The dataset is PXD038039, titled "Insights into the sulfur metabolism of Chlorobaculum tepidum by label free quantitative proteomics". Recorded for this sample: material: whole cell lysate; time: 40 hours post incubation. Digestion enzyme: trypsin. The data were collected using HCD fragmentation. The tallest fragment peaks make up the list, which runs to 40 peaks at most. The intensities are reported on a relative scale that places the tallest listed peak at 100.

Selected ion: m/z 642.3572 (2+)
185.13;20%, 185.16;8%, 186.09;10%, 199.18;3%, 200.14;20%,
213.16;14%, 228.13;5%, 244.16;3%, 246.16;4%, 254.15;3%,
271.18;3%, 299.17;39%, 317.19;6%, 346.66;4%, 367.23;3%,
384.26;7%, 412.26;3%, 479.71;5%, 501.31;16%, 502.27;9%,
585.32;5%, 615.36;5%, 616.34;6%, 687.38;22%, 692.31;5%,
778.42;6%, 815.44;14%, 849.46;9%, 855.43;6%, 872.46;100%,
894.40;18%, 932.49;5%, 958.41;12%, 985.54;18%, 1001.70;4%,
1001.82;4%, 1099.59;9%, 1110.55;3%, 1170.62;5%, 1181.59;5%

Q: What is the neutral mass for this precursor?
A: 1282.700 Da, obtained as 2 × (m/z − 1.00728).

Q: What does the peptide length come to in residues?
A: Residues: 13.

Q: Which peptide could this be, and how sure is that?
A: IANIGQADALAAR
Certainty: 0.99

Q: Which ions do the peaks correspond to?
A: 872.46 y9 | 299.17 b3 | 687.38 y7 | 200.14 NI-CO internal | 185.13 b2 | 985.54 y10 | 501.31 y5 | 815.44 y8 | 186.09 AN internal | 1099.59 y11 | 384.26 a4 | 616.34 y6 | 855.43 y9-NH3 | 317.19 y3 | 228.13 NI internal | 1170.62 y12 | 246.16 y2 | 271.18 a3 | 412.26 b4

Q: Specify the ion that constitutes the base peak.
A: m/z 872.46 is due to y9, that is, the last 9 residues (GQADALAAR), charge 1+.

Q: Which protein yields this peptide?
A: Lipoprotein releasing system (lolC, Q8KC24), residues 245 to 257.

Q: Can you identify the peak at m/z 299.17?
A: Assignment for m/z 299.17: b3, i.e. the first 3 residues (IAN), charge 1+.

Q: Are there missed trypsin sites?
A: Count: 0.